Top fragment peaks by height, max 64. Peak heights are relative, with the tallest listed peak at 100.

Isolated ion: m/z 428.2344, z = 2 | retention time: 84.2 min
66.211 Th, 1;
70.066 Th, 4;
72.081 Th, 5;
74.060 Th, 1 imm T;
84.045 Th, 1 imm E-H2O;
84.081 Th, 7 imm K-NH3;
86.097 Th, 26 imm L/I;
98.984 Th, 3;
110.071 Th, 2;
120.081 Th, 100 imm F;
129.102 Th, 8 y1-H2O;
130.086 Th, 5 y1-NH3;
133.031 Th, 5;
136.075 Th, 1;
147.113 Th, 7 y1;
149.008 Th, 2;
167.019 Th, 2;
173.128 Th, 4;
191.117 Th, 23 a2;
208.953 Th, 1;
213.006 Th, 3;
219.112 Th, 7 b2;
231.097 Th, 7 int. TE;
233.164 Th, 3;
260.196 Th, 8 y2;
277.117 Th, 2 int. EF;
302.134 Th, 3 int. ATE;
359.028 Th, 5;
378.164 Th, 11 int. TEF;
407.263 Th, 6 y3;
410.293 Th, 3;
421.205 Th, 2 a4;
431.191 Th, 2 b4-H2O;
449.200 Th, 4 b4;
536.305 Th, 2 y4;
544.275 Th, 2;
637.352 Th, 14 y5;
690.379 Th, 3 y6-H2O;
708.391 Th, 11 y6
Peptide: FATEFIK
Match probability: 99%
Alternative assignments: none close
Modified residues: none | Bond coverage: 6 of 6 | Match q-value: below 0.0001 | Protein: Protein SMY2 (SMY2, P32909) | Protein positions: 692-698 | Precursor neutral mass: 854.454 Da | Stretches of unproven order: none

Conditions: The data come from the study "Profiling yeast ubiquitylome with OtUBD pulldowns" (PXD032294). The origin of the sample is Saccharomyces cerevisiae. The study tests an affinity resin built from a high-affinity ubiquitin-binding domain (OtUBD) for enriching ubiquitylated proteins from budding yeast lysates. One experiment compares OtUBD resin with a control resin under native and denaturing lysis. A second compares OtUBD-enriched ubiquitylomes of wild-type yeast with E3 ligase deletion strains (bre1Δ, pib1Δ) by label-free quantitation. Enzymatic digestion was performed using trypsin. The measurements were made on Q Exactive.